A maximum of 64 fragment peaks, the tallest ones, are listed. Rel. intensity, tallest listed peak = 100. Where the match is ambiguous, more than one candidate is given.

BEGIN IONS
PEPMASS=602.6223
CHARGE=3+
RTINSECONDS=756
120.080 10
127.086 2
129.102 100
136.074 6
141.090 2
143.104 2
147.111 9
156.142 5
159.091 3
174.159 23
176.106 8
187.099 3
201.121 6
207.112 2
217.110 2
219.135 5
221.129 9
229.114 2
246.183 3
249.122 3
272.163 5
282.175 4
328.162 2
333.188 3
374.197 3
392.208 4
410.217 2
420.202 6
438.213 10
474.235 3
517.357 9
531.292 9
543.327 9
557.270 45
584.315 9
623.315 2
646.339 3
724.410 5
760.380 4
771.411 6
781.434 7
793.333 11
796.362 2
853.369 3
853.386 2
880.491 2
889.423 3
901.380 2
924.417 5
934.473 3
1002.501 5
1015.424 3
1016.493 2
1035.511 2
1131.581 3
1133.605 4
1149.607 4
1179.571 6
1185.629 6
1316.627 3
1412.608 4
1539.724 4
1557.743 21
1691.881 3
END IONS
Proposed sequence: FTPGSHGSTYGGNPLASR
Assignment confidence: 90%
Modifications: none
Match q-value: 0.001
Observed mass: 1804.845 Da
Specificity: one end was not made by the enzyme
Residues the ladder does not order: F1-T2, P3-S5, G7-S8, G11-N13, P14-L15, A16-R18
Fragment matches: [(120.080, "F immonium"), (136.074, "Y immonium"), (221.129, "a2"), (249.122, "b2"), (272.163, "y5^2"), (328.162, "b3-H2O"), (333.188, "y3"), (543.327, "y5"), (771.411, "y8"), (934.473, "y9"), (1035.511, "y10"), (1179.571, "y12"), (1316.627, "y13"), (1539.724, "y16-H2O"), (1557.743, "y16")]

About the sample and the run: Digestion protease: trypsin.